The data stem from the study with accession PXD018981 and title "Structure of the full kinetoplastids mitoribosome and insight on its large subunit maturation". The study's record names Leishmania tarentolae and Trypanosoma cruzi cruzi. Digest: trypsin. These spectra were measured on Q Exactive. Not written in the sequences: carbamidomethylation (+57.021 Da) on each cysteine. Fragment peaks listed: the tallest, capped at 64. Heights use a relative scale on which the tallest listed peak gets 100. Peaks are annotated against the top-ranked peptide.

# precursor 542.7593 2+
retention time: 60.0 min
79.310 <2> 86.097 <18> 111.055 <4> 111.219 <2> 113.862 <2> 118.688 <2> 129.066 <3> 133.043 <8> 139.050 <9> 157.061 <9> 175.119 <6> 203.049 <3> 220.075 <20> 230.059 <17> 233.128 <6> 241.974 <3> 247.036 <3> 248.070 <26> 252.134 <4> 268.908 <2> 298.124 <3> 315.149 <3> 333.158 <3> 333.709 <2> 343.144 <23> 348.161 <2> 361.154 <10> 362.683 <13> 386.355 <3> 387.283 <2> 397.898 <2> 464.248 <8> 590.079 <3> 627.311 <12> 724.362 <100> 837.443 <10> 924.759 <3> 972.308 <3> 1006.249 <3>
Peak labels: 175.119 y1+ +R, 464.248 y4+ +STT, 627.311 y5+ +Y, 724.362 y6+ +P, 362.683 y6++, 837.443 y7+ +L, 248.070 b2+ +CS, 361.154 b3+ +L, 230.059 b2-H2O+, 343.144 b3-H2O+, 133.043 a1+, 220.075 a2+, 333.158 a3+, 86.097 immonium L/I
Match: CSLPYSTTR [almost certain, 99%]
Molecular formula: C45H73N13O16S
Calculated monoisotopic mass: 1083.5019 Da
Explained intensity: 77%
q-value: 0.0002
Observed mass: 1083.504 Da
Residues whose order the peaks leave open: C1-S2, S6-T8